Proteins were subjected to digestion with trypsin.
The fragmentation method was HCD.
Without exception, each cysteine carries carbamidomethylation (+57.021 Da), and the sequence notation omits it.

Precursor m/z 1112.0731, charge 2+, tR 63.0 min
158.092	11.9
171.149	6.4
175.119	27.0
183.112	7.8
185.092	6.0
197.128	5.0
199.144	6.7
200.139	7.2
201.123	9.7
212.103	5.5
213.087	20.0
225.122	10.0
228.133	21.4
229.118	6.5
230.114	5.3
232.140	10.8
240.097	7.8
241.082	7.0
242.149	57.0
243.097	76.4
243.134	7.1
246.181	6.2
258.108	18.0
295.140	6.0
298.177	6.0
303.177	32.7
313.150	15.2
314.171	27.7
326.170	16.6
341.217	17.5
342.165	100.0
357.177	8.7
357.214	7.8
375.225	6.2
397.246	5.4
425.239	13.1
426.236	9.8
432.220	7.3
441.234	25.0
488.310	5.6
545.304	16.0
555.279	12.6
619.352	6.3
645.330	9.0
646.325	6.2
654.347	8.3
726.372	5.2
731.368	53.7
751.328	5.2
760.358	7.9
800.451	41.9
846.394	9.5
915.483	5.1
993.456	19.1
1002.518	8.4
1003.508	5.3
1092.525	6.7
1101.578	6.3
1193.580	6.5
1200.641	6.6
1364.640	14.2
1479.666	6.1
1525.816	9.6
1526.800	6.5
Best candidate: [+42.0106]-AEVVQEPDIVVSDPSQIEVK
Chance of being right: 0.99
Mods: acetylation on the N-terminus; Elemental formula: C97H159N23O36; Monoisotopic mass: 2222.1318 Da; Bond coverage: 12 of 19; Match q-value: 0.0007; Measured neutral mass: 2222.132 Da; Residues whose order the peaks leave open: A1-E2, Q5-E6, P7-I9, P14-Q16, V19-K20
Peak labels: 243.10 b2; 246.18 y2; 295.14 int PSQ-18; 313.15 int PSQ; 314.17 a3; 326.17 int PDI; 342.17 b3; 357.18 int VQE; 357.21 y3-18; 375.23 y3; 425.24 int PDIV; 426.24 int PSQI; 441.23 b4; 488.31 y4; 555.28 int PSQIE; 654.35 int PSQIEV; 800.45 y7; 915.48 y8; 1002.52 y9; 1101.58 y10; 1200.64 y11; 1525.82 y14